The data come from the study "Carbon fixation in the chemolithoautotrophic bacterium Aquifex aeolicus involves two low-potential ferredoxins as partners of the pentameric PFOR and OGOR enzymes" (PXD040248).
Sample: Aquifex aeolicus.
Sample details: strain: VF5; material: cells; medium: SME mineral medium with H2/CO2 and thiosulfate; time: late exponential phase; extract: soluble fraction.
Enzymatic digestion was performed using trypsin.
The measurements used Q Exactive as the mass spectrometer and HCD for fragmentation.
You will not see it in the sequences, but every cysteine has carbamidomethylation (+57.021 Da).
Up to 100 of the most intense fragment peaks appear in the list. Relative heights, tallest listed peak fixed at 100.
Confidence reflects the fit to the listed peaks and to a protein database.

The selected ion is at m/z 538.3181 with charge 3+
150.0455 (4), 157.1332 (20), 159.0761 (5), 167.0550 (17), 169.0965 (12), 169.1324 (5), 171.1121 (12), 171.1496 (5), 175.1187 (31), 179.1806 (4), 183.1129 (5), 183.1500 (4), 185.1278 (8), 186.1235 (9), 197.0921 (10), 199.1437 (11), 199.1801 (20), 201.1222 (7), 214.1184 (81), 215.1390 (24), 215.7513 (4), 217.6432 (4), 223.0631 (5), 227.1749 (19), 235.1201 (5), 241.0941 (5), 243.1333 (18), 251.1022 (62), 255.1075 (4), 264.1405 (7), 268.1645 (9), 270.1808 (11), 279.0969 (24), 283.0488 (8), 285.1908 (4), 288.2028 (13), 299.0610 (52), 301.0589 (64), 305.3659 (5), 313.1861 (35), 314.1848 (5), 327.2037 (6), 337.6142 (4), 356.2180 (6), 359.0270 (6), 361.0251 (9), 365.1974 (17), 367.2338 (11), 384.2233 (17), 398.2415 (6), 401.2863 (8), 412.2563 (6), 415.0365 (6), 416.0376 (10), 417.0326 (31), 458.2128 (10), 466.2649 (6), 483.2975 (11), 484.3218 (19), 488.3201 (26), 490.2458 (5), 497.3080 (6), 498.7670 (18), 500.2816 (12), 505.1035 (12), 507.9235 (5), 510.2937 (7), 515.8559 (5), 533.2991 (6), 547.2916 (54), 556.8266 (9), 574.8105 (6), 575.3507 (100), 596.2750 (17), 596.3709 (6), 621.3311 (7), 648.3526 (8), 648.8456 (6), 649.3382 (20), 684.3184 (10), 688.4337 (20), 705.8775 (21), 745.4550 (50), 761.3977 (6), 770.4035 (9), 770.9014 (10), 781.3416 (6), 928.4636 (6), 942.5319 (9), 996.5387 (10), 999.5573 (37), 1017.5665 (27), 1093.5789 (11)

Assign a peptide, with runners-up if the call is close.
VNVVAIGGGTGLSSLLR (firm, 99%)

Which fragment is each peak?
175.1187 y1; 186.1235 a2; 197.0921 b2-NH3; 214.1184 b2; 270.1808 internal-VVA; 285.1908 a3; 288.2028 y2; 313.1861 b3; 384.2233 internal-NVVA; 401.2863 y3; 412.2563 b4; 466.2649 b5-NH3; 488.3201 y4; 500.2816 y11-H2O++; 556.8266 y12-H2O++; 575.3507 y5; 596.3709 b6; 688.4337 y6; 745.4550 y7; 942.5319 y10-H2O; 999.5573 y11-H2O; 1017.5665 y11

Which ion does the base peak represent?
The peak at m/z 575.3507 belongs to y5, i.e. the last 5 residues (SSLLR), charge 1+.